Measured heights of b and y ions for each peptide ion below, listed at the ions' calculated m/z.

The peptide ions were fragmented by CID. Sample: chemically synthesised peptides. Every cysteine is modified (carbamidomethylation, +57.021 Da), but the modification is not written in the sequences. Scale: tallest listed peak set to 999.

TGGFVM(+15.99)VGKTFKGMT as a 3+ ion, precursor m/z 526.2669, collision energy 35
159.08	30	b2
216.10	30	b3
363.17	40	b4
435.23	30	y8(2+)
462.23	20	b5
484.77	20	y9(2+)
497.75	10	b10(2+)
558.28	60	y10(2+)
583.29	10	y5
607.82	440	y11(2+)
609.27	70	b6
681.35	240	y12(2+)
684.34	30	y6
709.86	999	y13(2+)
729.37	120	b14(2+)
738.37	410	y14(2+)

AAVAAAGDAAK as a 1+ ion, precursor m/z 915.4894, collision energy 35
289.19	210	y3
313.19	60	b4
384.22	280	b5
404.21	80	y4
455.26	290	b6
461.24	470	y5
512.28	50	b7
532.27	609	y6
603.31	539	y7
627.31	659	b8
674.35	569	y8
698.35	999	b9
769.38	450	b10
773.42	210	y9

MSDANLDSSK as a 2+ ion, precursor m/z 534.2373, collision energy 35
219.08	270	b2
234.14	32	y2
321.18	190	y3
334.11	143	b3
405.14	127	b4
425.20	159	y8(2+)
436.20	333	y4
468.72	79	y9(2+)
519.19	143	b5
549.29	159	y5
632.27	63	b6
663.33	365	y6
734.37	238	y7
747.30	95	b7
849.39	999	y8
921.36	48	b9
936.43	888	y9